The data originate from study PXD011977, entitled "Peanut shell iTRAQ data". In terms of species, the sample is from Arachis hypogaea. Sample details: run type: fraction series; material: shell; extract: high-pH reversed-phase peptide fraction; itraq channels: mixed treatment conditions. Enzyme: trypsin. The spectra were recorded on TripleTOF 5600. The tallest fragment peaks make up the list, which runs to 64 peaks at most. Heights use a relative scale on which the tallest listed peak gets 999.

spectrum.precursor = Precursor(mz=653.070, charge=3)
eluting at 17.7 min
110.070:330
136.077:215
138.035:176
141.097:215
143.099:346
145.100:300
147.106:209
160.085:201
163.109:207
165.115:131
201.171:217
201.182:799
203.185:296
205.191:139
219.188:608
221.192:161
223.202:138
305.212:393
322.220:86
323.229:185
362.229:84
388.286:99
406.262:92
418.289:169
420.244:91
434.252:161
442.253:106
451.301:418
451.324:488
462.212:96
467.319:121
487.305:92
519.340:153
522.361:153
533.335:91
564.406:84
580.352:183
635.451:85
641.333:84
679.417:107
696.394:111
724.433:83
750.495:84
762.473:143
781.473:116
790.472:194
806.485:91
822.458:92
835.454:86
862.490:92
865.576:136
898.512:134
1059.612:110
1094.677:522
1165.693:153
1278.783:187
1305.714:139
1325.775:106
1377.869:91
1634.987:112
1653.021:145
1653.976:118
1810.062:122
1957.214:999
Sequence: [iTRAQ8plex]-EK[iTRAQ8plex]LDALVEK[iTRAQ8plex] (confidence 0.95)
Formula: C67[13C]21H153N20[15N]3O25 | Matched intensity: 20% | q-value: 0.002 | Protein: Methylenetetrahydrofolate reductase (Ahy_A01g003736, A0A445ETR1) | Precursor neutral mass: 1956.188 Da
Peak labels: 305.212 [whole tag], 406.262 [a1], 434.252 [b1], 451.324 [y1], 580.352 [y2], 679.417 [y3], 762.473 [y8++], 1094.677 [b4], 1165.693 [b5], 1278.783 [b6], 1377.869 [b7]